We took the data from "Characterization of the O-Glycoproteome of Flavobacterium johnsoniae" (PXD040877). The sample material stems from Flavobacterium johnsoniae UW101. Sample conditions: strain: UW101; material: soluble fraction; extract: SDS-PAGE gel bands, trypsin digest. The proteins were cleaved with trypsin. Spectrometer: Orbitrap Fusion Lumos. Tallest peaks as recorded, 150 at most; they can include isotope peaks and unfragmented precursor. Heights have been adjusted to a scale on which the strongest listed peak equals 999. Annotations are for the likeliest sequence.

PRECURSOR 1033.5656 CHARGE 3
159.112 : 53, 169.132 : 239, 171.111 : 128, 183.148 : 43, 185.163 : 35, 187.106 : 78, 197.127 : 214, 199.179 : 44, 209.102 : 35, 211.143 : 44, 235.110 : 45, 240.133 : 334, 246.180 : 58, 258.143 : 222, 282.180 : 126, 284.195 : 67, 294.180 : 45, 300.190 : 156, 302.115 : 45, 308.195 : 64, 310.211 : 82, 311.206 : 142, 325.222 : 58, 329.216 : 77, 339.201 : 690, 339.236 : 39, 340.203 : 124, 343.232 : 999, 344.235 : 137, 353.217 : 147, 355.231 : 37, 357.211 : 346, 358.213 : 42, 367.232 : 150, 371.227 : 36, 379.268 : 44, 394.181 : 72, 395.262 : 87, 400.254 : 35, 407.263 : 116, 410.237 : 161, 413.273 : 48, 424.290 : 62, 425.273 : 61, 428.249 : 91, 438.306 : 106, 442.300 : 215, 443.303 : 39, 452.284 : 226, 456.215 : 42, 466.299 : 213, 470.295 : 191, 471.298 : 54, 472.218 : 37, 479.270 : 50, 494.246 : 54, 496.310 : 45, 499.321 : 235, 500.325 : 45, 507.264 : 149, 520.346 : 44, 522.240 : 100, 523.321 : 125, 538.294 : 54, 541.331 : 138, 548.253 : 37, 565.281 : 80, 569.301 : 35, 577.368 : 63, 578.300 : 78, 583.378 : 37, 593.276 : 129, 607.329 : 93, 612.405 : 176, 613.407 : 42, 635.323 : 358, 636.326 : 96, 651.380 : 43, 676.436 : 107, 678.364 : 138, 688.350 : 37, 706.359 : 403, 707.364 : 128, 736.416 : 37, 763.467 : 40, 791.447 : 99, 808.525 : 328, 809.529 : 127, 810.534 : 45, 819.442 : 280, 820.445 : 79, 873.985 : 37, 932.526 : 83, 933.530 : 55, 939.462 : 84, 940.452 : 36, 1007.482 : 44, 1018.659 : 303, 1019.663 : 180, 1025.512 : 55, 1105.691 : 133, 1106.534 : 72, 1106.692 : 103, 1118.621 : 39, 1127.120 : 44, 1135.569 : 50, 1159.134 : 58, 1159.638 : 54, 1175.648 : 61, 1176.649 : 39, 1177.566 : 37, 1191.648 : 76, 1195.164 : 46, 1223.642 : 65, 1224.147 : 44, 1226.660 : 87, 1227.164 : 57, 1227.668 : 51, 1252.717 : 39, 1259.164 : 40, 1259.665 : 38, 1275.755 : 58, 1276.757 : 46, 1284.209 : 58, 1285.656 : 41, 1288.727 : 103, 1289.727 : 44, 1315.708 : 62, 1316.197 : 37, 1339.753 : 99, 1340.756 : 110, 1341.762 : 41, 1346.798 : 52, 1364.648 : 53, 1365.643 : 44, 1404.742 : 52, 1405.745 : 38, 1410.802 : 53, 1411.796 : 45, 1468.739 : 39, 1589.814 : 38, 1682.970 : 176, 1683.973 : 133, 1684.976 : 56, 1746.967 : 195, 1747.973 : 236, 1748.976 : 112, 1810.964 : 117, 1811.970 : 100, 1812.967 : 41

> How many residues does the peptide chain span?
33 amino acid residues.

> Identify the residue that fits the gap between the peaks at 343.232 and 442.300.
The peaks are 99.068 apart, matching valine (V) with residue mass 99.068.

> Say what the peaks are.
internal-SV-CO at 159.11 | internal-PV-CO at 169.13 | b2 at 171.11 | internal-LP-CO at 183.15 | internal-SV at 187.11 | internal-PV at 197.13 | internal-AH at 209.10 | internal-LP at 211.14 | b3-H2O at 240.13 | y2 at 246.18 | b3 at 258.14 | internal-ISV-H2O at 282.18 | internal-ISV at 300.19 | internal-PGM[+15.9949] at 302.12 | internal-PLP at 308.20 | internal-LPV at 310.21 | y3-H2O at 325.22 | a4 at 329.22 | b4-H2O at 339.20 | b4-H2O M+1 at 340.20 | y3 at 343.23 | y3 M+1 at 344.24 | internal-GVPV at 353.22 | internal-IIAG at 355.23 | b4 at 357.21 | b4 M+1 at 358.21 | internal-PVIG at 367.23 | internal-PLPV at 407.26 | internal-ISVI at 413.27 | y4-H2O at 424.29 | y4-NH3 at 425.27 | y4 at 442.30 | y4 M+1 at 443.30 | b5-H2O at 452.28 | internal-PVIGV at 466.30 | b5 at 470.30 | b5 M+1 at 471.30 | internal-PGM[+15.9949]VA at 472.22 | y5 at 499.32 | y5 M+1 at 500.33 | internal-PLPVI at 520.35 | internal-PLPVIG at 577.37 | b6 at 583.38 | y6 at 612.41 | y6 M+1 at 613.41 | y8 at 808.53 | y8 M+1 at 809.53 | y8 M+2 at 810.53 | y10 at 1018.66 | y10 M+1 at 1019.66 | y11 at 1105.69 | y11 M+1 at 1106.69 | b14 at 1175.65 | b14 M+1 at 1176.65 | y13-CH4SO at 1275.76 | y13-CH4SO M+1 at 1276.76 | b15 at 1288.73 | b15 M+1 at 1289.73 | y13 at 1339.75 | y13 M+1 at 1340.76 | y13 M+2 at 1341.76 | y14-CH4SO at 1346.80 | y14 at 1410.80 | y14 M+1 at 1411.80 | y18-CH4SO at 1746.97 | y18-CH4SO M+1 at 1747.97 | y18-CH4SO M+2 at 1748.98 | y18 at 1810.96 | y18 M+1 at 1811.97 | y18 M+2 at 1812.97

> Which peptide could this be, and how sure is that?
- GISVIIAGAGGAAHLPGM[+15.9949]VASM[+15.9949]SPLPVIGVPVK (0.95)